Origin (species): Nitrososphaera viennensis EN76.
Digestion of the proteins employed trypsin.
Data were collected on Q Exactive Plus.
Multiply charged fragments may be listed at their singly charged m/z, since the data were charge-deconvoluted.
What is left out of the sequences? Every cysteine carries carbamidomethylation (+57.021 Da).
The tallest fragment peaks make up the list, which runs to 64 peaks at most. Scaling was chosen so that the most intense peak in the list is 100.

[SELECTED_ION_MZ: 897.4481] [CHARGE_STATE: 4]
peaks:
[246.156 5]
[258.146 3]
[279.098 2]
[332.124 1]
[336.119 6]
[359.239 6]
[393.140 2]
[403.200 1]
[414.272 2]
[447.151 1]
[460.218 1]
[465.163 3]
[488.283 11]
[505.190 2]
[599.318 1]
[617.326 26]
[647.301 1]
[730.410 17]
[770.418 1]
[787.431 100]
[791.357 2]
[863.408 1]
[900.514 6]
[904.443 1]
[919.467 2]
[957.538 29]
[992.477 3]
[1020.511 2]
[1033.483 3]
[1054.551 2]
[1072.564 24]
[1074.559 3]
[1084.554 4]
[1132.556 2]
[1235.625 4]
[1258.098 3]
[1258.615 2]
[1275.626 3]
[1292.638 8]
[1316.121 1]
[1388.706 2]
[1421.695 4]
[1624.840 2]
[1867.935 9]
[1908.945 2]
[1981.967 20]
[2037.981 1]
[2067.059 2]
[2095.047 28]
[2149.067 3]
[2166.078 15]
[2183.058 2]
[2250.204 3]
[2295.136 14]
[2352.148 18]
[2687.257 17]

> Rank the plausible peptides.
IGSPYEDTNKAVIHVNENLAEGYDGLGLEELAR (99%)

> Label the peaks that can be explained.
y2 246.156
y3 359.239
y4 488.283
y5 617.326
y6 730.410
y7 787.431
y8 900.514
y9 957.538
y10 1072.564
y11 1235.625
y12 1292.638
y13 1421.695
b3 258.146
b6 647.301
b12 1275.626
b13 1388.706
b15 1624.840
b17 1867.935
b18 1981.967
b19 2095.047
b20 2166.078
b21 2295.136
b22 2352.148
b23^2 1258.098
b25 2687.257
y5-18 599.318
y10-18 1054.551
b20-17 2149.067
a19 2067.059
int YD 279.098
int GYD 336.119
int GYDG 393.140
int EGYD 465.163
int PYED 505.190

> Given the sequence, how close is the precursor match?
Theory gives m/z 897.4470; the error is then +1.3 ppm.

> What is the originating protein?
Carbonate dehydratase (NVIE_017960, A0A060HSC1), residues 240 to 272.

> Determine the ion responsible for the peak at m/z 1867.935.
The ion observed at m/z 1867.935 is b17. It represents the first 17 residues (IGSPYEDTNKAVIHVNE), charge 1+.

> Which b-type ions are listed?
b3, b6, b12, b13, b15, b17, b18, b19, b20, b21, b22, b23 and b25.